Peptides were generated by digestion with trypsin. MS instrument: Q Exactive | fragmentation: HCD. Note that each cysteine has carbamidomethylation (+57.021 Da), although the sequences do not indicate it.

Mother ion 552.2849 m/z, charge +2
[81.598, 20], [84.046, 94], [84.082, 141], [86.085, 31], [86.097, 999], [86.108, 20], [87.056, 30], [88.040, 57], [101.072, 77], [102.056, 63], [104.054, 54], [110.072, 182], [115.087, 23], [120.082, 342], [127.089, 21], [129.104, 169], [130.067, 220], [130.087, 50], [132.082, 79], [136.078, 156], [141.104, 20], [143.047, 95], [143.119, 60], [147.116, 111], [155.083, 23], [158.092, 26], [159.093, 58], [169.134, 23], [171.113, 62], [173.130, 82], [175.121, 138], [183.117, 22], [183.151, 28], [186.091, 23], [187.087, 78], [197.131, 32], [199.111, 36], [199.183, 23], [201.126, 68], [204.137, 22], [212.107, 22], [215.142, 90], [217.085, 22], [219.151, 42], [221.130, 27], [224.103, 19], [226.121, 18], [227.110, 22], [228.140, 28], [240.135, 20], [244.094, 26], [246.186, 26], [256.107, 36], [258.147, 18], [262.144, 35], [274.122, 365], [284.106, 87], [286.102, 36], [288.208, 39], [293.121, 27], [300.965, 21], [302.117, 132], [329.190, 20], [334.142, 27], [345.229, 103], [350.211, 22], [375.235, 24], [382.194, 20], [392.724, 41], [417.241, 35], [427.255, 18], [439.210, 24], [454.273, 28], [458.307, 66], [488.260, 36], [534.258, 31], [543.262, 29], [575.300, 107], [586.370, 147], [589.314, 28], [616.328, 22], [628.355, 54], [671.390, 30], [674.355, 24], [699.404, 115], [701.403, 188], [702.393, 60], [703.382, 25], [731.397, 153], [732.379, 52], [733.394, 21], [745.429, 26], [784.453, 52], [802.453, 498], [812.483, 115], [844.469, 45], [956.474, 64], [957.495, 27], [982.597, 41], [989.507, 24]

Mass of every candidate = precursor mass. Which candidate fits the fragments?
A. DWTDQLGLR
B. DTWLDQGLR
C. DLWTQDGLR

Choice A, DWTDQLGLR.

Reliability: secure
Fragment matches: 84.05: imm. Q-NH3 | 86.10: imm. L/I | 88.04: a1 | 101.07: imm. Q | 158.09: y1-NH3 | 159.09: imm. W | 175.12: y1 | 274.12: a2 | 284.11: b2-H2O | 288.21: y2 | 302.12: b2 | 345.23: y3 | 392.72: y7-H2O^2 | 586.37: y5 | 701.40: y6 | 802.45: y7